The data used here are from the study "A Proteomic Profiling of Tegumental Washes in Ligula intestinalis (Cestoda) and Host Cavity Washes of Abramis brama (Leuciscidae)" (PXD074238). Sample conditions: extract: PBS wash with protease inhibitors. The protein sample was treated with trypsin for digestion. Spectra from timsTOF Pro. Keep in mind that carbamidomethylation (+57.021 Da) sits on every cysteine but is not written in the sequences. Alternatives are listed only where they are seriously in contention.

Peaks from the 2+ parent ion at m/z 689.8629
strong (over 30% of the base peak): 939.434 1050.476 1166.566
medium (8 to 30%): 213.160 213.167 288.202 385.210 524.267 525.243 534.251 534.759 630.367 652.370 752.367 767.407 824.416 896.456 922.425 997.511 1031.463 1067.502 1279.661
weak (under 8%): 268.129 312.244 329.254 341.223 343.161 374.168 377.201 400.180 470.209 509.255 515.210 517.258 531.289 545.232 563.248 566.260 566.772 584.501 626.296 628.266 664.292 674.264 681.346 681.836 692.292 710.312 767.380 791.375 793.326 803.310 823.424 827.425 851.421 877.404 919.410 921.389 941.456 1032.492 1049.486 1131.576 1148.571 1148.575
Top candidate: VIVQN[+0.9840]GDKFETK (prob. 99%)
Modifications: deamidation on N5 | Calculated monoisotopic mass: 1377.7140 Da | Mass error: -2.0 ppm | Matched intensity: 59% | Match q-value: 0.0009 | Precursor neutral mass: 1377.711 Da
Peak labels:
* 1166.566 = y10
* 1050.476 = y9-NH3
* 939.434 = y8
* 1067.502 = y9
* 824.416 = y7
* 524.267 = y4
* 525.243 = y9-H2O++
* 1279.661 = y11
* 652.370 = y5
* 213.160 = b2
* 534.251 = y9++
* 922.425 = y8-NH3
* 1049.486 = y9-H2O
* 1148.571 = y10-H2O
* 343.161 = internal-VQN[+0.9840]
* 1131.576 = b10
* 681.346 = parent-NH3++
* 377.201 = y3
* 767.380 = y6
* 400.180 = internal-VQN[+0.9840]G